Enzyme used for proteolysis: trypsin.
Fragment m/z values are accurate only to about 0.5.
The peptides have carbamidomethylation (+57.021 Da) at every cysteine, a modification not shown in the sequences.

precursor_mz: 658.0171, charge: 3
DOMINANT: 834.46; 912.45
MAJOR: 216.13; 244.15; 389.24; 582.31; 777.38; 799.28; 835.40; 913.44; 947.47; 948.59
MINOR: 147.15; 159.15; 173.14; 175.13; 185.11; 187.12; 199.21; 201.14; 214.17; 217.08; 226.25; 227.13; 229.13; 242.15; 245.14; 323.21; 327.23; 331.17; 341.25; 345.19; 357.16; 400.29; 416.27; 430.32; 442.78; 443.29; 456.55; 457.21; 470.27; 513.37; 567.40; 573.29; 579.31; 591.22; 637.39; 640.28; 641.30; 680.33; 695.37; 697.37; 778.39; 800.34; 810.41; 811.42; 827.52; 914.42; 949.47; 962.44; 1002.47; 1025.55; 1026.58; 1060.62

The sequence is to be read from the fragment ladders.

In neutral form, the 3+ precursor at m/z 658.0171 has a mass of 1971.029 Da.

y series read C-terminus first; origin at water plus a proton (19.018):
y1 147.15: +128.13 = K/Q
y2 244.15: +97.00 = P
y3 345.19: +101.04 = T
y4 416.27: +71.08 = A
y5 579.31: +163.04 = Y
y6 680.33: +101.02 = T
y7 777.38: +97.05 = P
y8 834.46: +57.08 = G
y9 947.47: +113.01 = L/I
y10 1060.62: +113.15 = L/I
Spacing between the final y ion and MH+: 911.42 = a gap, left open

The b-ion series, read from the N-terminus, with a start of 1.007 (one proton):
b2 216.13: +215.12 = possibly K/Q + S, or N + T (order not shown)
b3 331.17: +115.04 = D
b ion 799.28: +468.11 = a gap, left open
b ion 912.45: +113.17 = L/I
b ion 1025.55: +113.10 = L/I

Partial sequence: {215.12}D{468.11}LLLGPTYATP(K/Q). L is written for L/I.

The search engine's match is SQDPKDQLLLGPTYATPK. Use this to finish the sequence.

215.12 = SQ (calculated 215.091)
468.11 = PKDQ (calculated 468.233)
Calculated mass 1971.031 Da; observed 1971.029 Da.

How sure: 99%
Labelled peaks:
- y1, 147.15
- y3²⁺, 173.14
- b2, 216.13
- y2-NH3, 227.13
- y2, 244.15
- y3-H2O, 327.23
- b3, 331.17
- y3, 345.19
- y7²⁺, 389.24
- b7²⁺, 400.29
- y4, 416.27
- b9²⁺, 513.37
- y5, 579.31
- y6, 680.33
- b13²⁺, 697.37
- y7, 777.38
- y7 M+1, 778.39
- b7, 799.28
- b7 M+1, 800.34
- y8, 834.46
- y8 M+1, 835.40
- b8, 912.45
- y9, 947.47
- y9 M+1, 948.59
- b9, 1025.55
- b9 M+1, 1026.58
- y10, 1060.62